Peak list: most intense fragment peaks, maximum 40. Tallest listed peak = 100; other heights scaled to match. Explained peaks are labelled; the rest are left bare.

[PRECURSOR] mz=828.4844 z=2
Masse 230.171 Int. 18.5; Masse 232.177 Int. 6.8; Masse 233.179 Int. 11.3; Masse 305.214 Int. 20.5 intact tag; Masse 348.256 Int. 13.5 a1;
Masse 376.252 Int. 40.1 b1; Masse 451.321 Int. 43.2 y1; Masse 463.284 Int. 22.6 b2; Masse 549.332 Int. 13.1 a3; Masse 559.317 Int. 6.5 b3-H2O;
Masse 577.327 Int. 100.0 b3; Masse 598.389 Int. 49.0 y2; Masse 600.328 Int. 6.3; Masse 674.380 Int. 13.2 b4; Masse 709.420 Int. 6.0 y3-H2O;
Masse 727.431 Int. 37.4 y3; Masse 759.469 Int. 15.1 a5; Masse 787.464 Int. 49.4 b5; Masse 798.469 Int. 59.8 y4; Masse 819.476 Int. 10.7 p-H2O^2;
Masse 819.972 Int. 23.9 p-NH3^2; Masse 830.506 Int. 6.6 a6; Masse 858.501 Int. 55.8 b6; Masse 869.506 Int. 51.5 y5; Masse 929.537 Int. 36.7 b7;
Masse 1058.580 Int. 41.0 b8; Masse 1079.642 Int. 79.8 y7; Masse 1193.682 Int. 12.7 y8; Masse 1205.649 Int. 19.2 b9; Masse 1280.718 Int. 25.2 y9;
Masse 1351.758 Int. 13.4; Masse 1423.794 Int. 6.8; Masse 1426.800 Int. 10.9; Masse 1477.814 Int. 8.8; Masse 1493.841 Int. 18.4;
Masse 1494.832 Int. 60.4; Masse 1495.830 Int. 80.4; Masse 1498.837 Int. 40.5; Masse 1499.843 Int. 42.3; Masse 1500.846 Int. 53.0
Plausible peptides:
- (+304.21)-ASNPLAAEFK(+304.21) 99%
Modifications: a TMTpro tag on the N-terminus and a TMTpro tag on K10; Elemental formula: C63[13C]14H124N14[15N]4O21; Calculated monoisotopic mass: 1654.9540 Da; Error: +0.2 ppm; Matched intensity: 69%; Bond coverage: 9 of 9; From protein: Rho guanine nucleotide exchange factor 11 (Arhgef11, Q68FM7); Residues: 978-987; Organism: Mus musculus; Measured neutral mass: 1654.954 Da

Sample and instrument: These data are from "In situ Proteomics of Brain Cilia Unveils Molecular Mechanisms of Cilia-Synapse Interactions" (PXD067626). The sample is from Mus musculus. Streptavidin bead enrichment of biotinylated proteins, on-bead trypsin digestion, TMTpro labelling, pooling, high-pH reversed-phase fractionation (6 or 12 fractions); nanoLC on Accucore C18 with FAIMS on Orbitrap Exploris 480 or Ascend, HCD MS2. Sample conditions: extract: streptavidin-enriched biotinylated proteins; fraction: fraction 7. The proteins underwent trypsin digestion. Fragmentation = HCD.